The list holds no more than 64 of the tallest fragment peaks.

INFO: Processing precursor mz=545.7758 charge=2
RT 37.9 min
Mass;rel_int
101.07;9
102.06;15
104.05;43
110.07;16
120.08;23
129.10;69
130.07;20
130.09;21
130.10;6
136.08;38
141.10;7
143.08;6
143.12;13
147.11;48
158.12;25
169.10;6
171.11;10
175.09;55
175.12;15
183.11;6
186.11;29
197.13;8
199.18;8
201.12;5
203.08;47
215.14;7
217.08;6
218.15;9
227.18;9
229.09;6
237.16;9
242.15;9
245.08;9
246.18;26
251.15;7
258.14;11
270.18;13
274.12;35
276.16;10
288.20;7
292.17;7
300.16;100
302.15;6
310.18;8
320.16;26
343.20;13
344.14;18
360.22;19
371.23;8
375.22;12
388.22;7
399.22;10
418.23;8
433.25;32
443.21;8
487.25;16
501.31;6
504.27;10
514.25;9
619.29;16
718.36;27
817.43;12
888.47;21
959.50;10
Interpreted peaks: 147.11: y1; 276.16: y2; 375.22: y3; 504.27: y4; 619.29: y5; 718.36: y6; 817.43: y7; 888.47: y8; 959.50: y9; 203.08: b2; 274.12: b3; 129.10: y1-H2O; 130.09: y1-NH3; 258.14: y2-H2O; 175.09: a2; 242.15: AAV internal; 270.18: AVV internal; 344.14: VDE internal; 443.21: VVDE internal; 102.06: E immonium; 104.05: M immonium
Best candidate: MAAVVDEVEK
P(correct): 99%
Other possibilities: n/a
Mods: none
Theoretical neutral mass: 1089.5376 Da
Bonds covered: 9 of 9
Species: Drosophila melanogaster
Observed mass: 1089.537 Da
Order not fixed by the main ion series: none

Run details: In terms of species, the sample is from Drosophila melanogaster. The proteins had been digested by trypsin. Acquired on Q Exactive with HCD.